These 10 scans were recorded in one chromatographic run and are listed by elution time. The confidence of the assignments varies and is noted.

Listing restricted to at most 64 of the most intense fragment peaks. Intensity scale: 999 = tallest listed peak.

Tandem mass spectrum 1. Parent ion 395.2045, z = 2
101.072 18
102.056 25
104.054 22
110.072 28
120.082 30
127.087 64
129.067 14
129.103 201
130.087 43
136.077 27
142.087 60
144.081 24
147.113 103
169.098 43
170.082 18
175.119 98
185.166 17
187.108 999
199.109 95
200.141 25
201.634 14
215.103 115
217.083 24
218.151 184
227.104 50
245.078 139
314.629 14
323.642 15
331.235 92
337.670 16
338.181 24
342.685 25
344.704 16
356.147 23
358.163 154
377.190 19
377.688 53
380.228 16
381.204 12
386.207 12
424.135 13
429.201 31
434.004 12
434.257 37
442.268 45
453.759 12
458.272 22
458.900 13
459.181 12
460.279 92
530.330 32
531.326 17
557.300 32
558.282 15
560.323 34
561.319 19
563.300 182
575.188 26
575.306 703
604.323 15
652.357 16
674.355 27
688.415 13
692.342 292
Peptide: DVDELAK (prob. 0.99)
Mods: none | Matched intensity: 65% | Cleavages seen: 5 of 6
Fragment matches: imm. E (102.056); y1-18 (129.103); y1-17 (130.087); y1 (147.113); a2 (187.108); y2-18 (200.141); b2 (215.103); int. DE-28 (217.083); y2 (218.151); int. DE (245.078); y3 (331.235); int. DEL (358.163); int. DELA (429.201); y4-18 (442.268); y4 (460.279); y5-18 (557.300); y5-17 (558.282); y5 (575.306)

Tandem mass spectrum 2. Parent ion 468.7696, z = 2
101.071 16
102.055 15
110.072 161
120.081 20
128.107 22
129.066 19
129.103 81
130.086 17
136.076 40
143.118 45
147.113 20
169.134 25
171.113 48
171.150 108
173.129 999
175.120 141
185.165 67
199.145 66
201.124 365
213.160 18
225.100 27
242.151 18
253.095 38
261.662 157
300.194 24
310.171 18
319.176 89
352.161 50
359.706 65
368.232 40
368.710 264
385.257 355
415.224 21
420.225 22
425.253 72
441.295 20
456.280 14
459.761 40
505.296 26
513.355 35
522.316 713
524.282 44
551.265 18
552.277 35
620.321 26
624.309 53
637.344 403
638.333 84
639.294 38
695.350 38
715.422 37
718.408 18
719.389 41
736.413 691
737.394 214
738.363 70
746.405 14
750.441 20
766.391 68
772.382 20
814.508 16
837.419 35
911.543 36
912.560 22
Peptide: SIVDHPLR (prob. 0.99)
Mods: none | Matched intensity: 78% | Cleavages seen: 6 of 7
Fragment matches: imm. H (110.072); a2 (173.129); y1 (175.120); int. IV-28 (185.165); b2 (201.124); int. IV (213.160); int. DH-28 (225.100); int. DH (253.095); y4^2+ (261.662); b3 (300.194); y5-18^2+ (310.171); y5^2+ (319.176); int. VDH (352.161); y6-18^2+ (359.706); y3-17 (368.232); y6^2+ (368.710); y3 (385.257); b4 (415.224); y7^2+ (425.253); p-18^2+ (459.761); y4-17 (505.296); y4 (522.316); a5 (524.282); b5 (552.277); y5-17 (620.321); y5 (637.344); y6-18 (718.408); y6-17 (719.389); y6 (736.413)

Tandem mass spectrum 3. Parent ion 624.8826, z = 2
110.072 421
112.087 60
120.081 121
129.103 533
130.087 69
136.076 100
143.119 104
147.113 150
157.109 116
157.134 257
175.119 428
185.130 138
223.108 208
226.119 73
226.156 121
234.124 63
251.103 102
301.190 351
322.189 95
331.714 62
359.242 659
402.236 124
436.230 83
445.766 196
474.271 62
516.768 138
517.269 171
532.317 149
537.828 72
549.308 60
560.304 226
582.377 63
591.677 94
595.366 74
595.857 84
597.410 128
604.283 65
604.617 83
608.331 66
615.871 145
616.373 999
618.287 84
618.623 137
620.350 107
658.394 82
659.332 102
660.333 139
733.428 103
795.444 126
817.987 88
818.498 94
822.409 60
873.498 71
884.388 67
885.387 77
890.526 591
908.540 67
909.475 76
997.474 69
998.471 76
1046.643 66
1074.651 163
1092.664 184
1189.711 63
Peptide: RALLHALDLAR (prob. 0.99)
Mods: none | Matched intensity: 50% | Cleavages seen: 8 of 10
Fragment matches: imm. H (110.072); imm. R-17 (112.087); y1-18 (157.109); int. AL-28 (157.134); y1 (175.119); int. AL (185.130); int. LHA (322.189); b6^2+ (331.714); y3 (359.242); b8^2+ (445.766); y4 (474.271); b10^2+ (537.828); p-18^2+ (615.871); p-17^2+ (616.373); y6 (658.394); y7 (795.444); b8-17 (873.498); b8 (890.526); y8 (908.540); b10 (1074.651); y10 (1092.664)

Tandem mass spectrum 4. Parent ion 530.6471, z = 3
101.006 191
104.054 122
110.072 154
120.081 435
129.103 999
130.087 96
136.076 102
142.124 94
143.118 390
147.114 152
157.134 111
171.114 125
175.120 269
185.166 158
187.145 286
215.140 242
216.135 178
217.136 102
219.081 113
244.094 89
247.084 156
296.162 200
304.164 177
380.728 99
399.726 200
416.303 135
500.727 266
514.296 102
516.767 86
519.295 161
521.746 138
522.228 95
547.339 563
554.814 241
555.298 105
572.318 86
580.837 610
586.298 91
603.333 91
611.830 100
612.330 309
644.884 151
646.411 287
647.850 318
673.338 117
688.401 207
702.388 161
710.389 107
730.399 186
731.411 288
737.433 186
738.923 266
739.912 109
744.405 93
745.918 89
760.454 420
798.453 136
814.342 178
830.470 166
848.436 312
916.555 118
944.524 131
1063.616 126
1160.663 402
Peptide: no peptide assigned

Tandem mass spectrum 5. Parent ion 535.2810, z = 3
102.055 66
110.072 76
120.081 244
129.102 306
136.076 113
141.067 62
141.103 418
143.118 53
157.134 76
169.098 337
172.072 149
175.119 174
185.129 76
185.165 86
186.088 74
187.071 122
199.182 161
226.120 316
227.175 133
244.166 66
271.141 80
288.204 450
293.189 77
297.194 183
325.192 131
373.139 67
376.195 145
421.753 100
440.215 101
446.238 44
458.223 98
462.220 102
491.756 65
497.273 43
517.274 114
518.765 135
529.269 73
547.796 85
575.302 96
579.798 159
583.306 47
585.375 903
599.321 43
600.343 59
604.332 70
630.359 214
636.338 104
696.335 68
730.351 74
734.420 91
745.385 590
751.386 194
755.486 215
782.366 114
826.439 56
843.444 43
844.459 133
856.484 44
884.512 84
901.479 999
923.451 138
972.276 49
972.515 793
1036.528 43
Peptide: GGAFLTGWM[Oxidation]LHNKR (prob. 0.90)
Mods: oxidation on M9 | Matched intensity: 16% | Cleavages seen: 6 of 13
Fragment matches: imm. H (110.072); imm. F (120.081); y1 (175.119); b3 (186.088); b5 (446.238); y8-64^2+ (497.273); y8^2+ (529.269); y9-64^2+ (547.796); y9^2+ (579.798); y10^2+ (636.338); y12^2+ (745.385)

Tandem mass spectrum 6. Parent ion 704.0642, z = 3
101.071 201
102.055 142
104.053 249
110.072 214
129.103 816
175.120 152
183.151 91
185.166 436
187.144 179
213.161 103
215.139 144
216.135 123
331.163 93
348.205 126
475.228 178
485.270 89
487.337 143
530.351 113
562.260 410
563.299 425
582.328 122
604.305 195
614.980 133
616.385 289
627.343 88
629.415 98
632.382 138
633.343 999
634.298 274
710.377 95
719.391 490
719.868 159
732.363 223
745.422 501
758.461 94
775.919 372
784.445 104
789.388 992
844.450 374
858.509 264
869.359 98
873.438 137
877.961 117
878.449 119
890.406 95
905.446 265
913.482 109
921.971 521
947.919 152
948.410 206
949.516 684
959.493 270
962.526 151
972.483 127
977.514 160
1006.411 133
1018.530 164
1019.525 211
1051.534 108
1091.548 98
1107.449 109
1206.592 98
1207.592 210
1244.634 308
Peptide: VIPLHLGSMTVDKSGLTSVR (prob. 0.90)
Mods: none | Matched intensity: 28% | Cleavages seen: 6 of 19
Fragment matches: imm. M (104.053); imm. H (110.072); y1 (175.120); a2 (185.166); b2 (213.161); int. DKS (331.163); int. PLH (348.205); y6 (632.382); y18^3+ (633.343); y14-18^2+ (710.377); y15^2+ (775.919); y16^2+ (844.450); y18^2+ (949.516); y9 (962.526)

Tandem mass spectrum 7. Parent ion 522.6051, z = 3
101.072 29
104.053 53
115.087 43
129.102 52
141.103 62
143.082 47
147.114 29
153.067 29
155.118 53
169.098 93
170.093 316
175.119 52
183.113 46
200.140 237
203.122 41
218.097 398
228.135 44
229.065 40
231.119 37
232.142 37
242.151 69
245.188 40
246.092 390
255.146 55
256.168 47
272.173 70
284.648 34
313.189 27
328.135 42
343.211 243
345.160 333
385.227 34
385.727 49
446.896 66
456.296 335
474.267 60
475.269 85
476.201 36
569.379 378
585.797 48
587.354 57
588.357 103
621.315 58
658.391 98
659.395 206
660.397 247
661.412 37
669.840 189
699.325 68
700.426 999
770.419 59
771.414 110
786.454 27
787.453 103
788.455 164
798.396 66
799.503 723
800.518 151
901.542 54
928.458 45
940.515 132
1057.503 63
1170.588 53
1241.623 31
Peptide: NLPALEEGERYFK (prob. 0.90)
Mods: none | Matched intensity: 11% | Cleavages seen: 6 of 12
Fragment matches: y1-18 (129.102); y1 (147.114); a2 (200.140); b2 (228.135); y11^3+ (446.896); y9^2+ (585.797); y10^2+ (621.315); y11^2+ (669.840); y7 (928.458); y8 (1057.503); y9 (1170.588); y10 (1241.623)
Likely co-fragmented peptide: NMVMILAPR (2+), giving y1 (175.119); b2 (246.092); y2 (272.173); y3 (343.211); b3 (345.160); y4 (456.296); b4 (476.201); y5 (569.379); y6 (700.426)

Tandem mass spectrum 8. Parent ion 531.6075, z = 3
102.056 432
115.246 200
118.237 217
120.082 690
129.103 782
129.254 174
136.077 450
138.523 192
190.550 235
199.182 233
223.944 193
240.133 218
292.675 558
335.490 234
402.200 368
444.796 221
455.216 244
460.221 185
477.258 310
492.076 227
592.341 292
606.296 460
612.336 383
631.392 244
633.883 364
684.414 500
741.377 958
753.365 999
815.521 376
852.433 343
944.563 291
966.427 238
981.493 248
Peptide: TGKDPLEVFEQAMK (prob. 0.90)
Mods: none | Matched intensity: 51% | Cleavages seen: 6 of 13
Fragment matches: imm. E (102.056); imm. F (120.082); y1-18 (129.103); b4 (402.200); int. DPLE (455.216); y4-17 (460.221); y4 (477.258); y5 (606.296); b6 (612.336); b7 (741.377); y6 (753.365); y7 (852.433)

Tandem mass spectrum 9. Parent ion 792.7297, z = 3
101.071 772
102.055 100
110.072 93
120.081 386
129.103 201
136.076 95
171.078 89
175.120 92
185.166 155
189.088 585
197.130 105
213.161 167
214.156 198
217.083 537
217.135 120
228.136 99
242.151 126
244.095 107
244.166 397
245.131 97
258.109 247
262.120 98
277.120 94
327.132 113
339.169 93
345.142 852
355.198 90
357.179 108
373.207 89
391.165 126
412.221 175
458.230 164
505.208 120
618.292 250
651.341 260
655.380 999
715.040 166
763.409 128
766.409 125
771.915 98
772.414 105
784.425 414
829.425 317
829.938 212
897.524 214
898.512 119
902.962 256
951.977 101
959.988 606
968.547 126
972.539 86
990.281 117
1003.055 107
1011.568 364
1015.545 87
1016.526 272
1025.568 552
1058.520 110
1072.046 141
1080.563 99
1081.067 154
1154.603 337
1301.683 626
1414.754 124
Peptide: SEQINFDQIFEGAIEPGKEPK (prob. 0.99)
Mods: none | Matched intensity: 78% | Cleavages seen: 15 of 20
Fragment matches: imm. Q (101.071); imm. E (102.055); imm. F (120.081); y1-18 (129.103); a2 (189.088); b2 (217.083); int. IN (228.136); y4-18^2+ (242.151); int. DQ (244.095); y2 (244.166); int. EQ (258.109); int. NF (262.120); int. FE (277.120); b3-18 (327.132); b3 (345.142); y3-18 (355.198); int. DQI (357.179); y3 (373.207); int. FDQ (391.165); int. EPGK (412.221); b4 (458.230); int. NFDQ (505.208); y12^2+ (651.341); y6 (655.380); y14-17^2+ (763.409); y7-18 (766.409); y14^2+ (771.915); y14^2+ isotope (772.414); y7 (784.425); y15^2+ (829.425); y16^2+ (902.962); y17^2+ (959.988); y9 (968.547); y18^2+ (1016.526); y10 (1025.568); y19-17^2+ (1072.046); y19^2+ (1080.563); y19^2+ isotope (1081.067); y11 (1154.603); y12 (1301.683); y13 (1414.754)

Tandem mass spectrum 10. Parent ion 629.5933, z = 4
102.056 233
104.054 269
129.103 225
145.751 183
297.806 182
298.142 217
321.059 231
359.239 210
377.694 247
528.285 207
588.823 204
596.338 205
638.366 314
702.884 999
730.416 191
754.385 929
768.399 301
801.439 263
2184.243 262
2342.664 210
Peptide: HIGKQALLDEAVEMLIPEAYFK (prob. 0.90)
Mods: none | Matched intensity: 68% | Cleavages seen: 6 of 21
Fragment matches: imm. E (102.056); imm. M (104.054); y1-18 (129.103); int. PEA (298.142); y6^2+ (377.694); y4 (528.285); b11^2+ (588.823); b12^2+ (638.366); b13^2+ (702.884); y6 (754.385); b14^2+ (768.399)

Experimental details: The analysed material came from Desulfofundulus sp. TPOSR. Conditions of this sample: strain: TPOSR (DSM 110707); genome: GCF_011393055.1; material: cells; treatment: lactate (20 mM) as electron donor; time: mid-exponential phase. The digestion used trypsin. Spectra were acquired by HCD fragmentation; the instrument was Orbitrap Exploris 480.